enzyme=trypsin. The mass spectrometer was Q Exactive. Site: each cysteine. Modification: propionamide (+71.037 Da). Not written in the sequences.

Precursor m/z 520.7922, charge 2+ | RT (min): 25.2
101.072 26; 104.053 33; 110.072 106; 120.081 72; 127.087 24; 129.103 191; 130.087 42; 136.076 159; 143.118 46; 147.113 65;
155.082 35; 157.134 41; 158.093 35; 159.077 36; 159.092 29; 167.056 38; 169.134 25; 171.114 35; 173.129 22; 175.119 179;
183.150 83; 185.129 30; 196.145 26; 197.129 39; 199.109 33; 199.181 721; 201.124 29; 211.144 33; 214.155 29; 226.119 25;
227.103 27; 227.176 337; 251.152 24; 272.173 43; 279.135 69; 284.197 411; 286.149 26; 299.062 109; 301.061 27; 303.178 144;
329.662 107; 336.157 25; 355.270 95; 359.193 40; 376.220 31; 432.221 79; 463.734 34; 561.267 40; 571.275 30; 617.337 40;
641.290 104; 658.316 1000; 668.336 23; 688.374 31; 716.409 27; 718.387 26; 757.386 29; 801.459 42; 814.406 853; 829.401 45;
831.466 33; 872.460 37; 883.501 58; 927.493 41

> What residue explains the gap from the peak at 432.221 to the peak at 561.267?
Gap of 129.046 observed, consistent with residue mass 129.043 for glutamate (E).

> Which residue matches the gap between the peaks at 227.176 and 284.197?
The gap is 57.021, which matches glycine (G), residue mass 57.021.

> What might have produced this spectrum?
LIGVPEEQR
Estimated probability: 0.99
Other candidates: none found

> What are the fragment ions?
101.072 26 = imm. Q; 104.053 33 = unknown; 110.072 106 = unknown; 120.081 72 = unknown; 127.087 24 = unknown; 129.103 191 = unknown; 130.087 42 = unknown; 136.076 159 = unknown; 143.118 46 = internal IG-CO; 147.113 65 = unknown;
155.082 35 = unknown; 157.134 41 = unknown; 158.093 35 = y1-NH3; 159.077 36 = unknown; 159.092 29 = unknown; 167.056 38 = unknown; 169.134 25 = internal VP-CO; 171.114 35 = internal IG; 173.129 22 = unknown; 175.119 179 = y1;
183.150 83 = unknown; 185.129 30 = unknown; 196.145 26 = unknown; 197.129 39 = internal VP; 199.109 33 = internal PE-CO; 199.181 721 = a2; 201.124 29 = unknown; 211.144 33 = unknown; 214.155 29 = unknown; 226.119 25 = unknown;
227.103 27 = internal PE; 227.176 337 = b2; 251.152 24 = unknown; 272.173 43 = unknown; 279.135 69 = unknown; 284.197 411 = b3; 286.149 26 = y2-NH3; 299.062 109 = unknown; 301.061 27 = unknown; 303.178 144 = y2;
329.662 107 = y5^2; 336.157 25 = unknown; 355.270 95 = unknown; 359.193 40 = unknown; 376.220 31 = unknown; 432.221 79 = y3; 463.734 34 = unknown; 561.267 40 = y4; 571.275 30 = unknown; 617.337 40 = unknown;
641.290 104 = y5-NH3; 658.316 1000 = y5; 668.336 23 = unknown; 688.374 31 = unknown; 716.409 27 = unknown; 718.387 26 = unknown; 757.386 29 = y6; 801.459 42 = unknown; 814.406 853 = y7; 829.401 45 = unknown;
831.466 33 = unknown; 872.460 37 = unknown; 883.501 58 = unknown; 927.493 41 = y8